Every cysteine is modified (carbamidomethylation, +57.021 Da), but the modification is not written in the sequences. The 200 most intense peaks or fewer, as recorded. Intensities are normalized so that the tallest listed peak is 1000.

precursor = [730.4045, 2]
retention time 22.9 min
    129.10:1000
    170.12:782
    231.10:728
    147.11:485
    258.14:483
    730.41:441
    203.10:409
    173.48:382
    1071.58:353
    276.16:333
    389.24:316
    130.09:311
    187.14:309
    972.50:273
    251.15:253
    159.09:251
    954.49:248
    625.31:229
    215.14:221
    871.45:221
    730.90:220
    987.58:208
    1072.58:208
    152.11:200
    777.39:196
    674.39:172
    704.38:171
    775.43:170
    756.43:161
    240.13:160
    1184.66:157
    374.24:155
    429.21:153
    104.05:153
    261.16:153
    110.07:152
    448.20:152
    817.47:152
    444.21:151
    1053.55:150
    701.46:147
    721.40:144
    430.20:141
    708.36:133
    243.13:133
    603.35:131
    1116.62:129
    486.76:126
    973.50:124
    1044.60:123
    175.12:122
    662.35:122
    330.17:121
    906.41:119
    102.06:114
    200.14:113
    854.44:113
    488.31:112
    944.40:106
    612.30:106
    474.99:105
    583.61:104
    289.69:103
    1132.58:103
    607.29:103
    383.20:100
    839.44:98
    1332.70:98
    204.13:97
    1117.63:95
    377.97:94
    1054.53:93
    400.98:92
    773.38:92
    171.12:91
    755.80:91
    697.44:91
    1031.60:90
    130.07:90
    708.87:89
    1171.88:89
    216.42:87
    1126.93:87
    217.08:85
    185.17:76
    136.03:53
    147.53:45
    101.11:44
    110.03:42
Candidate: KANDK(+86.04)LDTVLEK
Chance of being right: 90%
PTMs: hydroxyisobutyrylation on K5 | Chemical formula: C63H110N16O23 | Bond coverage: 9 of 11 | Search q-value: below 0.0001 | Neutral mass: 1458.794 Da | Stretches of unproven order: K1-A2, N3-D4
Annotated peaks: y1-H2O at 129.10, y1 at 147.11, y2-H2O at 258.14, b9 at 1071.58, y2 at 276.16, y3 at 389.24, y1-NH3 at 130.09, b8 at 972.50, b8-H2O at 954.49, b7 at 871.45, b9 isotope at 1072.58, y6 at 704.38, b6 at 756.43, b10 at 1184.66, b4 at 429.21, y7 at 817.47, internal-NDK(+86.04) at 444.21, b9-H2O at 1053.55, p-H2O++ at 721.40, b8++ at 486.76, b8 isotope at 973.50, internal-LDT at 330.17, imm E at 102.06, b2 at 200.14, b7-NH3 at 854.44, y4 at 488.31, b9-NH3 at 1054.53, y8 at 1031.60, a1 at 101.11

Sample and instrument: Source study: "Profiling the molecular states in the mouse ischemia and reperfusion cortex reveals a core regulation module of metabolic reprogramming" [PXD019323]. The sample was sourced from Mus musculus. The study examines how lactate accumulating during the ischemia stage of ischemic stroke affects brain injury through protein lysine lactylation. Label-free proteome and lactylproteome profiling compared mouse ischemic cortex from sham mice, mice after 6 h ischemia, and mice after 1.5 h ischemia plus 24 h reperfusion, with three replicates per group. Proteins were digested with trypsin. Acquisition details: instrument Q Exactive Plus, fragmentation HCD.